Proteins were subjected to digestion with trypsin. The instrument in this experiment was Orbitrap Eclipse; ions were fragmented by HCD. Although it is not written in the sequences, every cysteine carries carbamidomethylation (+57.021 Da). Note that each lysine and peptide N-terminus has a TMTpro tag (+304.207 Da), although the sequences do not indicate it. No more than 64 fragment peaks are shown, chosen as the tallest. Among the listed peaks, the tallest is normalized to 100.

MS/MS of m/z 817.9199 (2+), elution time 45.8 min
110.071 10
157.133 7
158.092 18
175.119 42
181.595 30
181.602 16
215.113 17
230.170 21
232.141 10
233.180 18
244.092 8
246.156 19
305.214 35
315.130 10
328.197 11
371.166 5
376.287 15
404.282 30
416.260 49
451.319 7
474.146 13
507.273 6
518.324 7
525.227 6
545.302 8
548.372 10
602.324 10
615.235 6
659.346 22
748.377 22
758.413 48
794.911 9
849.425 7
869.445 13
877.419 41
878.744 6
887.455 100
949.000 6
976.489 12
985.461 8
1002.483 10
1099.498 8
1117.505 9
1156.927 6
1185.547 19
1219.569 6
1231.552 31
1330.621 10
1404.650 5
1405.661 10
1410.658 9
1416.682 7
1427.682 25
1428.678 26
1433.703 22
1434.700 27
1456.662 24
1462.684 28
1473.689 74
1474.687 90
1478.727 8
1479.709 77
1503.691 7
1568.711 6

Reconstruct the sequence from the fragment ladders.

Since the precursor at m/z 817.9199 has charge 2+, its neutral mass is 1633.825 Da.

y ions read from the C-terminal end; the starting point is water plus a proton (19.018):
y1 175.119: +156.101 = R
y2 232.141: +57.022 = G
y4 416.260: +184.119 = a gap that could be A + L/I
y5 545.302: +129.042 = E
y6 602.324: +57.022 = G
y7 659.346: +57.022 = G
y8 758.413: +99.067 = V
y9 887.455: +129.042 = E
y10 1002.483: +115.028 = D
y11 1117.505: +115.022 = a mass that would fit D
y12 1231.552: +114.047 = N
Last y ion to MH+: 403.28 = V with the terminal +304.21

b-ion series, N-terminus onward, starting at 1.007 (a proton):
b1 404.282: +403.275 = V with the terminal +304.21
b2 518.324: +114.042 = N
b4 748.377: +230.053 = a mass that would fit D + D
b5 877.419: +129.042 = E
b6 976.489: +99.070 = V
b ion 1219.569: +243.080 = a gap that could be D + Q, or E + N

Combined: VN<115.022>DEVGGE<184.119>GR. These steps give only the mass of each gap.

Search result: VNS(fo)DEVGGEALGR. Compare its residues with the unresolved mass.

The gap of 115.022 is S(fo), calculated 115.027.
The gap of 184.119 is AL, calculated 184.121.
The peptide's calculated mass is 1633.823 Da.

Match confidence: 0.90
Labelled peaks: {"y1-NH3+": 158.092, "y1+": 175.119, "y2-NH3+": 215.113, "y2+": 232.141, "internal GGE": 244.092, "intact tag": 305.214, "internal GGEA": 315.130, "y3-NH3+": 328.197, "a1+": 376.287, "b1+": 404.282, "y4+": 416.260, "internal NS(fo)DE": 474.146, "b2+": 518.324, "y5+": 545.302, "y6+": 602.324, "y7+": 659.346, "b4+": 748.377, "y8+": 758.413, "a5+": 849.425, "y9-H2O+": 869.445, "b5+": 877.419, "y9+": 887.455, "b6+": 976.489, "y10-NH3+": 985.461, "y10+": 1002.483, "y11-H2O+": 1099.498, "y11+": 1117.505, "b9+": 1219.569, "y12+": 1231.552}